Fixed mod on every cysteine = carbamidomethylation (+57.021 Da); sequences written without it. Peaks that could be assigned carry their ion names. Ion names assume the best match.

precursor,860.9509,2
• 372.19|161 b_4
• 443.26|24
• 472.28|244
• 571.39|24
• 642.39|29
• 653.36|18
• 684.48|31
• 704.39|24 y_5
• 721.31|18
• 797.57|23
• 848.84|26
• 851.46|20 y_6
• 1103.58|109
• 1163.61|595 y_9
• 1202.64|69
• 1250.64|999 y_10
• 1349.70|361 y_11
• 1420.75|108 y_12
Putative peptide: SVNAVSPSQFWMVLR
ID confidence: high
Mods: none; Chemical formula: C78H121N21O21S; Error: +6.1 ppm; Matched intensity: 79%; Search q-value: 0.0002; Measured neutral mass: 1719.887 Da

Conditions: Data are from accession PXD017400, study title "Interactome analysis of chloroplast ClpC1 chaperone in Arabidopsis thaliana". Derived from Arabidopsis thaliana. Digestion protease: trypsin. Measurements were performed with Q Exactive as the instrument.